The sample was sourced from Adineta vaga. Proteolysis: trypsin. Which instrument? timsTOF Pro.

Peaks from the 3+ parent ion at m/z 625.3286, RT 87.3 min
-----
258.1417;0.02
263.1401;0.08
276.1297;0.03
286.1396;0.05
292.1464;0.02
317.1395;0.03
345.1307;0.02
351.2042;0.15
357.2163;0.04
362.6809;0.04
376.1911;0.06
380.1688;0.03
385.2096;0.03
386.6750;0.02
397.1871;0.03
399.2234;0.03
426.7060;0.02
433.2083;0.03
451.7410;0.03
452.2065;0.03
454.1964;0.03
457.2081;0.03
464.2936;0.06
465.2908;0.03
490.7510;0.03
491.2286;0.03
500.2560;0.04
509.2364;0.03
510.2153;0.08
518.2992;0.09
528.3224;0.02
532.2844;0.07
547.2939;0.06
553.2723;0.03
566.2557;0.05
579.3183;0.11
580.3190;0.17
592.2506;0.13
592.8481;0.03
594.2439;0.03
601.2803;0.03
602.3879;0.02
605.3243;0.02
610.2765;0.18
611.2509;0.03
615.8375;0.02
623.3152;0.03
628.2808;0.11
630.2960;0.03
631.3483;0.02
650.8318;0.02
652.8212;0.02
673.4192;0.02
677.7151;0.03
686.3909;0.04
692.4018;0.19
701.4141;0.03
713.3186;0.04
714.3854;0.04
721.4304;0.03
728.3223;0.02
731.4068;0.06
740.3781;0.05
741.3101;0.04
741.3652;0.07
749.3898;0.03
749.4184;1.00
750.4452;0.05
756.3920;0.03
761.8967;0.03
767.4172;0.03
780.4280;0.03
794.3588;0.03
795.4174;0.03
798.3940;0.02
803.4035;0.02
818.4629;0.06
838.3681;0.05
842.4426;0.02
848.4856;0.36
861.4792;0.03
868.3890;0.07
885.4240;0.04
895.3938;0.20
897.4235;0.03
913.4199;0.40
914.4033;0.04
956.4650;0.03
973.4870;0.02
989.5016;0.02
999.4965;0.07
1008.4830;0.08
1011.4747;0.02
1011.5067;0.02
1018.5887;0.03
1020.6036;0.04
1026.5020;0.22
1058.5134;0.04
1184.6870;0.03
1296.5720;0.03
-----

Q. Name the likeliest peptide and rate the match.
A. QHNFTLDGLVGIDLFGK
P(correct): 99%

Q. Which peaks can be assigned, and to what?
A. LDG internal = 286.1396, y3 = 351.2042, b6-NH3++ = 362.6809, b3 = 380.1688, DGLV internal = 385.2096, LDGL internal = 399.2234, DLFG internal = 433.2083, b8++ = 457.2081, y4 = 464.2936, b4-NH3 = 510.2153, y5 = 579.3183, b5-H2O = 610.2765, b5-NH3 = 611.2509, b5 = 628.2808, y6 = 692.4018, y7-H2O = 731.4068, b6 = 741.3652, y7 = 749.4184, b7-H2O = 838.3681, y8 = 848.4856, a8 = 885.4240, b8-H2O = 895.3938, b8 = 913.4199, b9-H2O = 1008.4830, y10 = 1018.5887, b9 = 1026.5020

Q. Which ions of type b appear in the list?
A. b3, b5, b6, b8 and b9.

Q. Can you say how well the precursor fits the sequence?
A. m/z calculated: 625.3317. Resulting error: -5.0 ppm.

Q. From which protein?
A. D-lactate dehydrogenase (EDS130_LOCUS9519, A0A814HF78, Adineta ricciae), residues 138 to 154 (not unique: other genes encoding it, 1).

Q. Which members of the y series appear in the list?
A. y3, y4, y5, y6, y7, y8 and y10.